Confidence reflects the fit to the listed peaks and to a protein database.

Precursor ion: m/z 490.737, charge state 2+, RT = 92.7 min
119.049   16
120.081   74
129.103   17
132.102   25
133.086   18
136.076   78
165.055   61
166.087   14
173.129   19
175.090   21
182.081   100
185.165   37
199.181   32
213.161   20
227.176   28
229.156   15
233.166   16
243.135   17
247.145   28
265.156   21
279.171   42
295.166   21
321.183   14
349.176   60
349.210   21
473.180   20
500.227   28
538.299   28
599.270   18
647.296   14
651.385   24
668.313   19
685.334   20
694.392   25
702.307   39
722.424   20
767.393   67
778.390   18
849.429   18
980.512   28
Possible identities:
#1 MASGHFAFL (secure, 99%)
PTMs: none
Chemical formula: C46H65N11O11S
Calculated mass: 979.4586 Da
Backbone bonds with an ion: 4 of 8
Protein's organism: Homo sapiens
Measured neutral mass: 979.459 Da
Order taken from the database: S3-A7
Matched peaks: {"132.102": "y1", "279.171": "y2", "778.390": "y7", "849.429": "y8", "702.307": "b7", "175.090": "a2", "120.081": "imm(F)"}

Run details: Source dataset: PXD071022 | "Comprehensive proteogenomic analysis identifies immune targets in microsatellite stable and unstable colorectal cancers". Organism: Homo sapiens. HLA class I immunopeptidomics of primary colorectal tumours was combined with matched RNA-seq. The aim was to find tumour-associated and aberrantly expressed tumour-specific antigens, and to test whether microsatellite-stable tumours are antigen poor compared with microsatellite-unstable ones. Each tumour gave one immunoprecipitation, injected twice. Recorded for this sample: material: primary tumor tissue (colon); clinical group: gastrointestinal stromal tumor; extract: HLA class I peptides (W6/32 immunoprecipitation). Which protease was used? None; the peptides were measured undigested. The data come from Orbitrap Ascend.